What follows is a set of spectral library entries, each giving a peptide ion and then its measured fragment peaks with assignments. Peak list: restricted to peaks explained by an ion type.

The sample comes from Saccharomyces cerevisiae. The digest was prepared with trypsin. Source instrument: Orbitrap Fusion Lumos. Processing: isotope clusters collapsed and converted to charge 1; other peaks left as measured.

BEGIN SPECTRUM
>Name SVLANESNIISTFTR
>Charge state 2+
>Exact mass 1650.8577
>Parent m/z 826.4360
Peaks
185.13 7 "internal LA";
187.11 40 "b2";
201.12 6 "internal IS";
202.08 5 "internal SN";
228.13 6 "internal NI";
244.09 7 "internal NE";
276.17 7 "y2";
299.17 9 "internal LAN";
300.19 30 "b3";
371.23 9 "b4";
423.24 10 "y3";
524.28 9 "y4";
597.29 7 "b6-NH3";
611.32 59 "y5";
724.40 71 "y6";
837.48 25 "y7";
928.47 8 "b9";
951.53 37 "y8";
1038.56 100 "y9";
1149.59 9 "y10-H2O";
1167.60 55 "y10";
1264.62 15 "y11-NH3";
1281.65 98 "y11";
1335.66 10 "y12-NH3";
1352.68 82 "y12";
1465.77 21 "y13"
END SPECTRUM
Assignment confidence: almost certain

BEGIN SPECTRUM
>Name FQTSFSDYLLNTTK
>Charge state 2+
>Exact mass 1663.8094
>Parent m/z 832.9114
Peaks
248.16 18 "y2";
259.11 44 "b2-NH3";
276.13 69 "b2";
377.18 14 "b3";
463.25 35 "y4";
576.34 34 "y5";
689.42 23 "y6";
852.49 22 "y7";
1054.54 54 "y9";
1201.61 38 "y10";
1288.64 42 "y11";
1389.69 100 "y12"
END SPECTRUM
Assignment confidence: almost certain

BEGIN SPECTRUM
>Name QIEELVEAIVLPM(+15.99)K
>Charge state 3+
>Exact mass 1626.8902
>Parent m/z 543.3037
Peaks
185.13 8 "internal AI";
201.09 20 "internal EA";
201.12 10 "internal VE-CO";
213.16 11 "internal LV";
229.12 8 "internal VE";
245.10 17 "internal PM(+15.99)";
259.09 10 "internal EE";
310.21 8 "internal VLP";
327.20 20 "y3-CH4SO";
354.17 11 "b3-NH3";
372.18 9 "internal IEE";
391.20 100 "y3";
500.24 16 "b4";
504.29 34 "y4";
603.35 37 "y5";
613.32 27 "b5";
712.39 12 "b6";
716.44 23 "y6";
841.43 12 "b7";
898.50 10 "y8-H2O";
912.47 20 "b8"
END SPECTRUM
Assignment confidence: almost certain